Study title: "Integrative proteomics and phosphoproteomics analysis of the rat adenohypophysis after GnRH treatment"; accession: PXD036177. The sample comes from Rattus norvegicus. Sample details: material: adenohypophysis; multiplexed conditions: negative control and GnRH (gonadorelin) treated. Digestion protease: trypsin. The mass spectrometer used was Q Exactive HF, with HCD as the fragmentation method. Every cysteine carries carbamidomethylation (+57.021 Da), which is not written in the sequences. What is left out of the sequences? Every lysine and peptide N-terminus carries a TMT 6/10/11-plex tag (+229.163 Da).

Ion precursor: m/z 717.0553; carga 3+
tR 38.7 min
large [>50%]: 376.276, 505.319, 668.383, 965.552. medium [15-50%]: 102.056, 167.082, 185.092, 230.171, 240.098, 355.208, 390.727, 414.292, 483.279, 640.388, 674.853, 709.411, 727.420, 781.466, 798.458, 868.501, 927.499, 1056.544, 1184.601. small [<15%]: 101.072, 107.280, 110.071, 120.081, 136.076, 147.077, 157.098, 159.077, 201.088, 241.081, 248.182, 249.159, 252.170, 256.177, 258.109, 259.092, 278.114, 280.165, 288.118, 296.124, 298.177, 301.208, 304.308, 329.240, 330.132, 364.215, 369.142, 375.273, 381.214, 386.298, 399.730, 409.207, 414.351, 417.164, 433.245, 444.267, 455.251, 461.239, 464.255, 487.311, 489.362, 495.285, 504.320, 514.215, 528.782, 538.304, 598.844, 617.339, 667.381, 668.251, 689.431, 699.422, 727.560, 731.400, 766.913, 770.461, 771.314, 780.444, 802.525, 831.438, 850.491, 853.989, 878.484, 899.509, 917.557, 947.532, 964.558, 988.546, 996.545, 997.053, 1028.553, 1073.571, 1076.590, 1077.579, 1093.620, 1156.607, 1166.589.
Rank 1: ALPESAEEQPSLYEK [secure, 99%]
Modified residues: only the fixed ones; Calculated monoisotopic mass: 2148.1356 Da; Precursor mass error: +3.9 ppm; Matched intensity: 78%; Bond coverage: 13 of 14; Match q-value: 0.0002; Protein match: Novel acetylcholine receptor chaperone (Tmem35a, Q6JAM9); Observed mass: 2148.144 Da; Order not shown by the fragments: P3-E4
Labelled peaks: 376.28 -> y1 +K, 505.32 -> y2 +E, 668.38 -> y3 +Y, 781.47 -> y4 +L, 868.50 -> y5 +S, 965.55 -> y6 +P, 483.28 -> y6²⁺, 1093.62 -> y7 +Q, 301.21 -> b1 +A, 414.29 -> b2 +L, 640.39 -> b4 +PE, 727.42 -> b5 +S, 798.46 -> b6 +A, 927.50 -> b7 +E, 1056.54 -> b8 +E, 1184.60 -> b9 +Q, 487.31 -> y2-H2O, 850.49 -> y5-H2O, 1076.59 -> y7-NH3, 538.30 -> y7-H2O²⁺, 709.41 -> b5-H2O, 780.44 -> b6-H2O, 1166.59 -> b9-H2O, 386.30 -> a2, 699.42 -> a5, 770.46 -> a6, 899.51 -> a7, 1028.55 -> a8, 1156.61 -> a9, 157.10 -> int(PS-CO), 159.08 -> int(SA), 167.08 -> int(PS-H2O), 185.09 -> int(PS), 201.09 -> int(AE), 240.10 -> int(EQ-H2O), 241.08 -> int(EE-H2O), 258.11 -> int(EQ), 259.09 -> int(EE), 280.17 -> int(PSL-H2O), 288.12 -> int(ESA), 298.18 -> int(PSL), 330.13 -> int(AEE), 417.16 -> int(ESAE), 461.24 -> int(PSLY), 514.22 -> int(PESAE), 101.07 -> Imm-Q, 102.06 -> Imm-E, 136.08 -> Imm-Y, 230.17 -> whole tag